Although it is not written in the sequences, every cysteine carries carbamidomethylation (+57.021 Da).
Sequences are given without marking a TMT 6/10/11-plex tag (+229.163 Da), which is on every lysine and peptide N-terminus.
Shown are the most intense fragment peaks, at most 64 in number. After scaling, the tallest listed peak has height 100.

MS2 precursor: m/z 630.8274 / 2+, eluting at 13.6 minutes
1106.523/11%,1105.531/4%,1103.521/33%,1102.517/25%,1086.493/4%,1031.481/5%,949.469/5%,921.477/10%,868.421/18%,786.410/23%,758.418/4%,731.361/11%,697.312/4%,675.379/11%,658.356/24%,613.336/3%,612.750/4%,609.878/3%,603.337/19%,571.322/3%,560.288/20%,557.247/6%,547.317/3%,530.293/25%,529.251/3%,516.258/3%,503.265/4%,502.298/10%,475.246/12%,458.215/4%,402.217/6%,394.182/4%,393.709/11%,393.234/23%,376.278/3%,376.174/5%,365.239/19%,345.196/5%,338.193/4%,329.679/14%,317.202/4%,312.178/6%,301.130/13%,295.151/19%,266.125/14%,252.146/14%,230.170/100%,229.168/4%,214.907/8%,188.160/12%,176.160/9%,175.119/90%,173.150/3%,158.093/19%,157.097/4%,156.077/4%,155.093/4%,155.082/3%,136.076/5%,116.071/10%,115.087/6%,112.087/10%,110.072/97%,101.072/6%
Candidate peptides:
- YHQQYHR - confident, 99%
Calculated monoisotopic mass: 1259.6362 Da
Bonds covered: 6 of 6
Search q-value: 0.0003
Protein match: Nebulin-related-anchoring protein (Nrap, Q80XB4)
Protein positions: 262-268
Protein's organism: Mus musculus
Neutral mass: 1259.640 Da
Marked peaks:
- 175.12: y1
- 312.18: y2
- 475.25: y3
- 731.36: y5
- 868.42: y6
- 393.23: b1
- 530.29: b2
- 658.36: b3
- 786.41: b4
- 393.71: b4++
- 949.47: b5
- 158.09: y1-NH3
- 295.15: y2-NH3
- 458.22: y3-NH3
- 365.24: a1
- 502.30: a2
- 758.42: a4
- 921.48: a5
- 266.13: internal HQ
- 301.13: internal YH
- 394.18: internal HQQ
- 557.25: internal HQQY
- 101.07: immonium Q
- 110.07: immonium H
- 112.09: immonium R-NH3
- 136.08: immonium Y
- 230.17: cleaved tag

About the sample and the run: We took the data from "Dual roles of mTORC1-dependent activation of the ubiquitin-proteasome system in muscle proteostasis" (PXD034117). Derived from Mus musculus. Conditions of this sample: material: skeletal muscle. Proteins were proteolysed with trypsin. Instrument used: Q Exactive HF.